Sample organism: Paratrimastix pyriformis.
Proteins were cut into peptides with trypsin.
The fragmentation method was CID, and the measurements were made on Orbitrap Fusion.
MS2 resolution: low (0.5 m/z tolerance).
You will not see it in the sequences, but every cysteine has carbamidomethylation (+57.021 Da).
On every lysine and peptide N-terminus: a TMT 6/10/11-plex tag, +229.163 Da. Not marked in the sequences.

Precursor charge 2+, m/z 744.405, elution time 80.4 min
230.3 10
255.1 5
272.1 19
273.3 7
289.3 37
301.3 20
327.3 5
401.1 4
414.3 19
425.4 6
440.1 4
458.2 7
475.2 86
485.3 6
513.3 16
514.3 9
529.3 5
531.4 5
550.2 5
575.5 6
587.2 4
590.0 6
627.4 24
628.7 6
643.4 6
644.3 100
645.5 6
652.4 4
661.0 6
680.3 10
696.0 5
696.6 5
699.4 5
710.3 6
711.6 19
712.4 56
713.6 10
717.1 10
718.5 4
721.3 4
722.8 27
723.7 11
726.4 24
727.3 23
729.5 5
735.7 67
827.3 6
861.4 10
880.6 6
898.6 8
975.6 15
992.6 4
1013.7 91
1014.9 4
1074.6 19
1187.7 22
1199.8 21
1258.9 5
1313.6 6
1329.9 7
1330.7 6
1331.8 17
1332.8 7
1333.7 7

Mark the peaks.
y2 +NR (289.3) | y4 +GE (475.2) | y8 (861.4) | y9 +N (975.6) | y10 +V (1074.6) | y11 +I (1187.7) | b1 +A (301.3) | b2 +I (414.3) | b3 +V (513.3) | b4 +N (627.4) | b7 +LSA (898.6) | b8 +D (1013.7) | b10 +GE (1199.8) | b11 +N (1313.6) | y2-NH3 (272.1) | y6-H2O (643.4) | y6-NH3 (644.3) | b7-H2O (880.6) | a5 (712.4) | p-H2O++ (735.7) | y6-NH3 isotope (645.5)

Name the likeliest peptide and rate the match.
1) AIVNLSADGENR	99%